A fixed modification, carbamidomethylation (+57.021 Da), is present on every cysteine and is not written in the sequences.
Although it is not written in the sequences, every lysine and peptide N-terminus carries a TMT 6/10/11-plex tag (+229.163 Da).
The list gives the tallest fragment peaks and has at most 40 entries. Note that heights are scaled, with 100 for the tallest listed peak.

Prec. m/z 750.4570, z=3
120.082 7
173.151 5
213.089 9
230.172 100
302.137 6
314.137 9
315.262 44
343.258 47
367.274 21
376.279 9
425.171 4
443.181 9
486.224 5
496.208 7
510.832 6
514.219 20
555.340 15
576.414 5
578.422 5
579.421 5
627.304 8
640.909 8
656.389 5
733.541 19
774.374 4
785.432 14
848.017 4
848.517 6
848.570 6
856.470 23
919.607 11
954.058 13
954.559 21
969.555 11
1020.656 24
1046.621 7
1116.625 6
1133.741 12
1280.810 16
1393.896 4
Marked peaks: 376.279 y1+ | 733.541 y2+ | 367.274 y2++ | 848.570 y3+ | 919.607 y4+ | 1020.656 y5+ | 510.832 y5++ | 1133.741 y6+ | 1280.810 y7+ | 640.909 y7++ | 1393.896 y8+ | 848.017 y11++ | 954.058 y13++ | 343.258 b1+ | 555.340 b3+ | 656.389 b4+ | 785.432 b5+ | 856.470 b6+ | 969.555 b7+ | 1116.625 b8+ | 315.262 a1+ | 213.089 int. PD | 302.137 int. TEA | 314.137 int. PDT | 443.181 int. PDTE | 514.219 int. PDTEA | 627.304 int. PDTEAI | 120.082 imm F | 230.172 cleaved tag | 848.517 y11++ iso1 | 954.559 y13++ iso1
Sequence: IPDTEAIFITADKK, 99%
Molecular formula: C95[13C]12H176N19[15N]3O29 | Monoisotopic mass: 2248.3287 Da | Mass error: +9.1 ppm | Intensity explained: 92% | Bonds covered: 12 of 13 | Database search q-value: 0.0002 | Source protein: FAD:protein FMN transferase (Dhaf_1504, B8FP31) | Protein positions: 323-336 | Organism: Desulfitobacterium hafniense | Residues whose order the peaks leave open: P2-D3

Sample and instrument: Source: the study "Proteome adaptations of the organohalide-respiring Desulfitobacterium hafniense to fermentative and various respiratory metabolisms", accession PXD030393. The sample was sourced from Desulfitobacterium hafniense DCB-2. Conditions of this sample: strain: DCB-2; material: cells; extract: OFF-Gel peptide fraction; fraction: 02. The digest was prepared with trypsin. Which instrument and fragmentation? Orbitrap Fusion Lumos and HCD.